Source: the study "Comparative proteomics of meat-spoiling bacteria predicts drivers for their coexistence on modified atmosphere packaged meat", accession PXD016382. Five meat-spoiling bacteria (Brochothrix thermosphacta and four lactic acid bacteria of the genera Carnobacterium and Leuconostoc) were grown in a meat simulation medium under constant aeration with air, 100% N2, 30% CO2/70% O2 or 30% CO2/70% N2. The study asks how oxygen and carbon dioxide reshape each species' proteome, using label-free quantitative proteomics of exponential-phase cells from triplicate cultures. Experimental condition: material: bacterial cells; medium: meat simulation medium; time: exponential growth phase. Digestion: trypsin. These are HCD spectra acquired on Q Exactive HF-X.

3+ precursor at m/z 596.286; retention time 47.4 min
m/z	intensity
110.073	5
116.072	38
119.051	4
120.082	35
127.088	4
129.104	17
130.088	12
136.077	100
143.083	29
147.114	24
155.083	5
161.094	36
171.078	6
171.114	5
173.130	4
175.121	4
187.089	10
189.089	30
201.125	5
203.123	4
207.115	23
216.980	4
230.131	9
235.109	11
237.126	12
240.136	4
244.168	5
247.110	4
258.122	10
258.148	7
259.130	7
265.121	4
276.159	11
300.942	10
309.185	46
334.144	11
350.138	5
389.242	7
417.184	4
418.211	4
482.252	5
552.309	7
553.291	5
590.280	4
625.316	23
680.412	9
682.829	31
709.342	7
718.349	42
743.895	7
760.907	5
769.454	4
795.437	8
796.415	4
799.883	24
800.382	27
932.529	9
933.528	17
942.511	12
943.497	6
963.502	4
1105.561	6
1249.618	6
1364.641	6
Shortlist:
* STYADGSYFDKYLEK - 0.99
Mods: none; Monoisotopic mass: 1785.8097 Da; Backbone bonds with an ion: 12 of 14; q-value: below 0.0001; Protein match: Ribonucleoside-diphosphate reductase (nrdE, A0AB35FZK5); Protein's organism: Leuconostoc gelidum; Neutral mass: 1785.836 Da; Residues the ladder does not order: S1-T2, G6-S7
Fragment matches:
147.114 y1+
276.159 y2+
389.242 y3+
552.309 y4+
680.412 y5+
795.437 y6+
942.511 y7+
1105.561 y8+
553.291 y8++
1249.618 y10+
625.316 y10++
1364.641 y11+
682.829 y11++
718.349 y12++
799.883 y13++
189.089 b2+
129.104 y1-H2O+
130.088 y1-NH3+
258.148 y2-H2O+
259.130 y2-NH3+
709.342 y12-H2O++
171.078 b2-H2O+
334.144 b3-H2O+
161.094 a2+
590.280 precursor-H2O+++
207.115 internal YA-CO
235.109 internal YA
237.126 internal TY-CO
247.110 internal TY-H2O
265.121 internal TY
350.138 internal YAD
120.082 imm(F)
136.077 imm(Y)
800.382 y13++ isotope